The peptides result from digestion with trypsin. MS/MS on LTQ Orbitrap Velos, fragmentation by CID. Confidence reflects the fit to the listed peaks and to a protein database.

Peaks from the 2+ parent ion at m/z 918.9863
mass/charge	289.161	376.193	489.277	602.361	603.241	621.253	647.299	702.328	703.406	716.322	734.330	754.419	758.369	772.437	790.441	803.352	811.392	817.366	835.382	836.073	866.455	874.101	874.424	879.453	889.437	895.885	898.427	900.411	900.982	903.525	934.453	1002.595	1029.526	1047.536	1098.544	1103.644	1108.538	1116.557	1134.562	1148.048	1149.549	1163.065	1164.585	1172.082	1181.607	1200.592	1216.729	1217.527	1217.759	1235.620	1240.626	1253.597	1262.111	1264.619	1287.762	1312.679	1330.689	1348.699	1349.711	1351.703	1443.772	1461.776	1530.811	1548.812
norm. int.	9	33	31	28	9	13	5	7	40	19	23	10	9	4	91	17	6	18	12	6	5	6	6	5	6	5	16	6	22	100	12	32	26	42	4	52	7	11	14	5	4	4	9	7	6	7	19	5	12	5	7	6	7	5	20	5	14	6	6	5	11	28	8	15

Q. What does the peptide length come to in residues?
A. The peptide has 18 residues.

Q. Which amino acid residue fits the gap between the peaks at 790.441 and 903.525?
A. It works out to 113.084, which fits leucine or isoleucine (L/I) (residue mass 113.084).

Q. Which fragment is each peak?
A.
* 289.161 = y(3) +GGR
* 376.193 = y(4) +S
* 489.277 = y(5) +L
* 602.361 = y(6) +L
* 703.406 = y(7) +T
* 790.441 = y(8) +S
* 903.525 = y(9) +L
* 1002.595 = y(10) +V
* 1103.644 = y(11) +T
* 1216.729 = y(12) +L
* 1287.762 = y(13) +A
* 621.253 = b(6)
* 734.330 = b(7) +L
* 835.382 = b(8) +T
* 934.453 = b(9) +V
* 1047.536 = b(10) +L
* 1134.562 = b(11) +S
* 1235.620 = b(12) +T
* 1348.699 = b(13) +L
* 1461.776 = b(14) +L
* 1548.812 = b(15) +S
* 772.437 = y(8)-18
* 603.241 = b(6)-18
* 716.322 = b(7)-18
* 817.366 = b(8)-18
* 1029.526 = b(10)-18
* 1116.557 = b(11)-18
* 1330.689 = b(13)-18
* 1443.772 = b(14)-18
* 1530.811 = b(15)-18
* 647.299 = internal PDSYAL
* 1349.711 = b(13) isotope

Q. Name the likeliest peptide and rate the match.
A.
1) SPDSYALTVLSTLLSGGR | very strong